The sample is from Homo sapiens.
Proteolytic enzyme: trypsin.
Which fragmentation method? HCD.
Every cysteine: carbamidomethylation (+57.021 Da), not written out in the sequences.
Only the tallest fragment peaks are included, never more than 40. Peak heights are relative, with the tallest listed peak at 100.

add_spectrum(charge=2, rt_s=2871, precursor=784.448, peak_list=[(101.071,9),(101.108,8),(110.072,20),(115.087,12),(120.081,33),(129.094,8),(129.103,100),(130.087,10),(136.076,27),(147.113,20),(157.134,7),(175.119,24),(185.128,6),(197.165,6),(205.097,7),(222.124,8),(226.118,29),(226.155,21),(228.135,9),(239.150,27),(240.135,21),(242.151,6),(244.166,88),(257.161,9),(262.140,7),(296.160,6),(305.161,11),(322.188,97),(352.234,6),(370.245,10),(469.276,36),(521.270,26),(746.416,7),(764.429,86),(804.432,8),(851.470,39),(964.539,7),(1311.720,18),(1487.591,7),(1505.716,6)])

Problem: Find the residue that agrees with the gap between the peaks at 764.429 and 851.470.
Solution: With a residue mass of 87.032, serine (S) matches the gap of 87.041.

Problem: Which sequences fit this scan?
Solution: KQLSFISPPTPQPK
Estimated confidence: firm, 99%

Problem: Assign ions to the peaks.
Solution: 101.071 (imm Q) | 101.108 (a1) | 120.081 (imm F) | 129.103 (y1-H2O) | 130.087 (y1-NH3) | 147.113 (y1) | 226.118 (int PQ) | 226.155 (y2-H2O) | 239.150 (b2-H2O) | 240.135 (b2-NH3) | 242.151 (int QL) | 244.166 (y2) | 257.161 (b2) | 296.160 (int PPT) | 352.234 (b3-H2O) | 370.245 (b3) | 469.276 (y4) | 521.270 (int PPTPQ) | 746.416 (y7-H2O) | 764.429 (y7) | 851.470 (y8) | 964.539 (y9) | 1311.720 (y12)

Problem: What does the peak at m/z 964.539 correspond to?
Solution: Peak m/z 964.539 -> y9: the last 9 residues (ISPPTPQPK), charge 1+.

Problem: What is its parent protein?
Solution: U4/U6 small nuclear ribonucleoprotein Prp3 (PRPF3, O43395), residues 158 to 171.